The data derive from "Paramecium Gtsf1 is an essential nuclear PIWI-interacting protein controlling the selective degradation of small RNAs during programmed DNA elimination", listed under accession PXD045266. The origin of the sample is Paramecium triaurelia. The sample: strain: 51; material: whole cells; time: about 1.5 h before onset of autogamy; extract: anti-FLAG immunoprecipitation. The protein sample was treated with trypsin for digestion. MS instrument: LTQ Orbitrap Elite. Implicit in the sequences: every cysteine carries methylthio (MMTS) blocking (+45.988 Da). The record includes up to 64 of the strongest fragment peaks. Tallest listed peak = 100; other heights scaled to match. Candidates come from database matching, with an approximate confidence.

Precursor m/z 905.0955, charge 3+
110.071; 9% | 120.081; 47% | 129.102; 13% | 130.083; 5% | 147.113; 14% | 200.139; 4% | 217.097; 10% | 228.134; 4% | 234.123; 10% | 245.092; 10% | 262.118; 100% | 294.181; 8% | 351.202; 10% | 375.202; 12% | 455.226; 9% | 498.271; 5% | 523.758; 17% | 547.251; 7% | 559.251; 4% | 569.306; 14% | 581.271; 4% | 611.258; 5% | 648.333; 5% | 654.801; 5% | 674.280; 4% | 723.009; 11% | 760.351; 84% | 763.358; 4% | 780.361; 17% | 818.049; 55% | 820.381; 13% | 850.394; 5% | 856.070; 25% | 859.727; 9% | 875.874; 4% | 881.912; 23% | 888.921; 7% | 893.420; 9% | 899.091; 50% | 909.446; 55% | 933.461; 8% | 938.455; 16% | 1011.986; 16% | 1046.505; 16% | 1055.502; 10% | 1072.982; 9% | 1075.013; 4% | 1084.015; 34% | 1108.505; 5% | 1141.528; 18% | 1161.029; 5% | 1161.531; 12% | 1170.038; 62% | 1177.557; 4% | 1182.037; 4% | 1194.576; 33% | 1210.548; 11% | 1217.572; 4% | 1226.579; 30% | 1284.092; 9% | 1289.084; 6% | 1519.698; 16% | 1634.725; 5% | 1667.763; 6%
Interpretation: FNLGDGSFLKDPNFDHPQDAFGFK
Confidence: secure
Modifications: none
Molecular formula: C126H173N31O37
Intensity explained: 86%
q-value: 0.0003
Order not shown by the fragments: P12-N13, P17-D19
Fragment ions:
110.071; 9% (immonium H) | 120.081; 47% (immonium F) | 129.102; 13% (y1-H2O) | 130.083; 5% (?) | 147.113; 14% (y1) | 200.139; 4% (internal-NL-CO) | 217.097; 10% (?) | 228.134; 4% (internal-NL) | 234.123; 10% (a2) | 245.092; 10% (b2-NH3) | 262.118; 100% (b2) | 294.181; 8% (y2) | 351.202; 10% (y3) | 375.202; 12% (b3) | 455.226; 9% (y8++) | 498.271; 5% (y4) | 523.758; 17% (y9++) | 547.251; 7% (b5) | 559.251; 4% (internal-PQDAF) | 569.306; 14% (y5) | 581.271; 4% (y10++) | 611.258; 5% (internal-PNFDH) | 648.333; 5% (?) | 654.801; 5% (y11++) | 674.280; 4% (b7-NH3) | 723.009; 11% (?) | 760.351; 84% (y13++) | 763.358; 4% (?) | 780.361; 17% (y21+++) | 818.049; 55% (?) | 820.381; 13% (?) | 850.394; 5% (?) | 856.070; 25% (y23+++) | 859.727; 9% (?) | 875.874; 4% (?) | 881.912; 23% (y15++) | 888.921; 7% (?) | 893.420; 9% (?) | 899.091; 50% (prec-H2O+++) | 909.446; 55% (y8) | 933.461; 8% (?) | 938.455; 16% (y16++) | 1011.986; 16% (y17++) | 1046.505; 16% (y9) | 1055.502; 10% (y18++) | 1072.982; 9% (b19++) | 1075.013; 4% (y19-H2O++) | 1084.015; 34% (y19++) | 1108.505; 5% (b20++) | 1141.528; 18% (y20++) | 1161.029; 5% (y21-H2O++) | 1161.531; 12% (y10) | 1170.038; 62% (y21++) | 1177.557; 4% (b11-NH3) | 1182.037; 4% (b21++) | 1194.576; 33% (b11) | 1210.548; 11% (b22++) | 1217.572; 4% (y22-H2O++) | 1226.579; 30% (y22++) | 1284.092; 9% (b23++) | 1289.084; 6% (?) | 1519.698; 16% (y13) | 1634.725; 5% (y14) | 1667.763; 6% (b15)